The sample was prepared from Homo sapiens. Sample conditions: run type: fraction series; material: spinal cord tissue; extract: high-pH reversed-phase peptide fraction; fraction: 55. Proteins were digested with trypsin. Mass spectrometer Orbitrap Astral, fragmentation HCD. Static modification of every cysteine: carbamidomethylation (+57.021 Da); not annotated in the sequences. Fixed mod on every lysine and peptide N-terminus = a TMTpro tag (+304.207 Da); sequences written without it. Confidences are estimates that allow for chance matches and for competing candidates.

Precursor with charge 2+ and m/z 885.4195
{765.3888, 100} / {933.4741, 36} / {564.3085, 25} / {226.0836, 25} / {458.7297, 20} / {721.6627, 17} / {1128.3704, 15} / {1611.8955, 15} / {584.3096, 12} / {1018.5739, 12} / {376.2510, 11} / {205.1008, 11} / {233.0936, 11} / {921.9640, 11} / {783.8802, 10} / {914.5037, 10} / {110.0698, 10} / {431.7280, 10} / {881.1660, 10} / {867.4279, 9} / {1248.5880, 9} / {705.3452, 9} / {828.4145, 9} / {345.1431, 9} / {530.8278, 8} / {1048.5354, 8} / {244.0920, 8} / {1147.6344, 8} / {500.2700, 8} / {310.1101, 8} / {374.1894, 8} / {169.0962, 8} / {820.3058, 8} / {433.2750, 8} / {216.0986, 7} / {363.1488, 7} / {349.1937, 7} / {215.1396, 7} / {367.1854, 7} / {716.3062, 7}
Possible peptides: {"AGMSNPALTMENET": "very likely"}
Chemical formula: C66[13C]7H121N17[15N]2O27S2
Monoisotopic mass: 1768.8296 Da
Cleavages seen: 6 of 13
Neutral mass: 1768.824 Da
Identified fragments: y3 363.1488, b1 376.2510, b2 433.2750, b3 564.3085, b5 765.3888, b7 933.4741, y3-H2O 345.1431